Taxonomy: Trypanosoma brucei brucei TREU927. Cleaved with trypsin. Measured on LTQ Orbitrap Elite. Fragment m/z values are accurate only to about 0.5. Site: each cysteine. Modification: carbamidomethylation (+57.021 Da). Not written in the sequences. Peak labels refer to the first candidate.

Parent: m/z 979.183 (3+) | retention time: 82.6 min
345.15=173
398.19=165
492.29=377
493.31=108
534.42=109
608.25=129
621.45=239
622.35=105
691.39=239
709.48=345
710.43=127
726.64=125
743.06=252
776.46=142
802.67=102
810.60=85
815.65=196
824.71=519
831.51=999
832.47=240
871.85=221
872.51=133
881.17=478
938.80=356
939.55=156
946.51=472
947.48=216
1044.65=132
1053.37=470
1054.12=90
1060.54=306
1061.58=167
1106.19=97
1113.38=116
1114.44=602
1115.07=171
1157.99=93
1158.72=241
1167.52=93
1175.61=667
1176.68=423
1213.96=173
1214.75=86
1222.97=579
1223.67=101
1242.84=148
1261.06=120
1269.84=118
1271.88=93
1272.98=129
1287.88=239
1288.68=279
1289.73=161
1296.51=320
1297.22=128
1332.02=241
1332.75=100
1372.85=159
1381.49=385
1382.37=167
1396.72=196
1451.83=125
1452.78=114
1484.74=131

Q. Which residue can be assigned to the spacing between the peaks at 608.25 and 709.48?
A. It works out to 101.23, which fits threonine (T) (residue mass 101.05).

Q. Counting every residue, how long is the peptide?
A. It contains 25 residues.

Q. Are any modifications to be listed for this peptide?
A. No, none.

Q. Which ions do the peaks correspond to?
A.
m/z 345.15: y3
m/z 492.29: y4
m/z 621.45: y5
m/z 831.51: y7
m/z 946.51: y8
m/z 1060.54: y9
m/z 1175.61: y10
m/z 1288.68: y11
m/z 1451.83: y12
m/z 726.64: y12++
m/z 1114.44: y19++
m/z 1269.84: y22++
m/z 398.19: b3
m/z 608.25: b5
m/z 709.48: b6
m/z 1242.84: b11
m/z 1484.74: b13
m/z 743.06: b13++
m/z 824.71: b14++
m/z 881.17: b15++
m/z 938.80: b16++
m/z 1053.37: b18++
m/z 1157.99: b20++
m/z 1222.97: b21++
m/z 1296.51: b22++
m/z 1332.02: b23++
m/z 1381.49: b24++
m/z 691.39: b6-H2O
m/z 815.65: b14-H2O++
m/z 493.31: y4 iso1
m/z 622.35: y5 iso1
m/z 710.43: b6 iso1
m/z 832.47: y7 iso1
m/z 947.48: y8 iso1
m/z 1061.58: y9 iso1
m/z 1176.68: y10 iso1
m/z 1289.73: y11 iso1
m/z 1452.78: y12 iso1

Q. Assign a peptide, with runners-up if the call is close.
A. LHFPITPPPIEIEYLDNDPLEFAVR
Confidence: 99%

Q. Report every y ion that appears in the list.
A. y3, y4, y5, y7, y8, y9, y10, y11, y12, y19 and y22.

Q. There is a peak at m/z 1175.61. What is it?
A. What appears at m/z 1175.61 is y10, namely the last 10 residues (DNDPLEFAVR), charge 1+.

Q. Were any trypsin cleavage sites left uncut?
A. Zero missed sites.